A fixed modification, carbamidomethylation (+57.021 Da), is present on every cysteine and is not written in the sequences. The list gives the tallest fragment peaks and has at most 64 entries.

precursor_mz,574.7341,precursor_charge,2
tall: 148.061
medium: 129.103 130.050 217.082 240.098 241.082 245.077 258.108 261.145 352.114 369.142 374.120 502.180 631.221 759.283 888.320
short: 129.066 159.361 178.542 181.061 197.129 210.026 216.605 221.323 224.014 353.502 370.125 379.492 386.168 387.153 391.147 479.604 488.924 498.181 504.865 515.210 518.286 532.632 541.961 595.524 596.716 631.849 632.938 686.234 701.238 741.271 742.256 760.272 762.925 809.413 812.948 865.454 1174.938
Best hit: DEEQEQEIE
Confidence: 99%
Mods: none
Elemental formula: C45H69N11O24
Error: +1.7 ppm
Matched intensity: 62%
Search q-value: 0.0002
Species: Trichoplusia ni
Measured neutral mass: 1147.454 Da
Stretches of unproven order: D1-E2
Fragment ions: y1 +E 148.061, y2 +I 261.145, b2 +DE 245.077, b3 +E 374.120, b4 +Q 502.180, b5 +E 631.221, b6 +Q 759.283, b7 +E 888.320, y1-H2O 130.050, b6-H2O 741.271, b6-NH3 742.256, a2 217.082, EQ-H2O internal 240.098, EQ internal 258.108, EEQ-H2O internal 369.142, QEQ internal 386.168, EEQ internal 387.153, EQEQ internal 515.210

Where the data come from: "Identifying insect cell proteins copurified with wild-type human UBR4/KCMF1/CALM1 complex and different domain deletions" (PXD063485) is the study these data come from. Sample species: Trichoplusia ni. Proteins were subjected to digestion with Asp-N. The measurements used Orbitrap Exploris 480 as the mass spectrometer and HCD for fragmentation.